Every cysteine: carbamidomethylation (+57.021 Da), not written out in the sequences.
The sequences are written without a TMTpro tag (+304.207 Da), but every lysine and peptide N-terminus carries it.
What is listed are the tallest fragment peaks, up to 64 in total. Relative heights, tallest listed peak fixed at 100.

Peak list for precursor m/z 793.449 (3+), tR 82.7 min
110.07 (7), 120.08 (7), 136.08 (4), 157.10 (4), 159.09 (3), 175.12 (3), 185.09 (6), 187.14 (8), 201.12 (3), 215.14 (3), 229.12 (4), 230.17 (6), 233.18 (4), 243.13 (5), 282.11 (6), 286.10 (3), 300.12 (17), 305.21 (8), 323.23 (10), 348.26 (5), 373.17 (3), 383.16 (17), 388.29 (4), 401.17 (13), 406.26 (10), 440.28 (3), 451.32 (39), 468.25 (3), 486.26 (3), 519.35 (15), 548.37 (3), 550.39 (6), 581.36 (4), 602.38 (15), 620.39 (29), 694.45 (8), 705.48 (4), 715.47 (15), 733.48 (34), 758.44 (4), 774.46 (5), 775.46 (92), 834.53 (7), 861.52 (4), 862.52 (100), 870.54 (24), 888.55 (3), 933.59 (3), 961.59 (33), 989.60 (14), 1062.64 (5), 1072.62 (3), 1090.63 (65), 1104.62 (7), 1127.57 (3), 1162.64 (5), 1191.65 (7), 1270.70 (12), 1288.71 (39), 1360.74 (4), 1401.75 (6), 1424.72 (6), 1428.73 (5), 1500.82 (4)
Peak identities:
- y1+, 451.32
- y2+, 550.39
- y4+, 775.46
- y5+, 888.55
- y6+, 989.60
- y7+, 1104.62
- y8+, 1191.65
- y9+, 1288.71
- b1+, 406.26
- b2+, 519.35
- b3+, 620.39
- b4+, 733.48
- b5+, 862.52
- b6+, 961.59
- b7+, 1090.63
- y4-NH3+, 758.44
- y5-H2O+, 870.54
- y9-H2O+, 1270.70
- b3-H2O+, 602.38
- b4-H2O+, 715.47
- b7-H2O+, 1072.62
- a4+, 705.48
- a5+, 834.53
- a6+, 933.59
- a7+, 1062.64
- PS-CO internal, 157.10
- PS internal, 185.09
- IT-CO internal, 187.14
- EV-CO internal, 201.12
- IT internal, 215.14
- EV internal, 229.12
- LE internal, 243.13
- PSD-H2O internal, 282.11
- PSD internal, 300.12
- PSDT internal, 401.17
- tag ion, 305.21
Putative peptide: TITLEVEPSDTIE[Dehydrated]NVK
Reliability: 0.90
Modified residues: dehydration on E13
Chemical formula: C93[13C]14H178N20[15N]4O35
Theoretical neutral mass: 2377.3238 Da
Cleavages seen: 14 of 15
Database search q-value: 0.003
Measured neutral mass: 2377.325 Da

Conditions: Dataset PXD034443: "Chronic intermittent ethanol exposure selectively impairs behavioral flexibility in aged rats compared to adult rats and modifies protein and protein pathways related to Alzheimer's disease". The origin of the sample is Rattus norvegicus. Sample conditions: material: hippocampus; time: aged (70 weeks old at start); tmt mix: ethanol gavage and water gavage rats; fraction: 1. Enzyme: trypsin. Instrument: Q Exactive HF.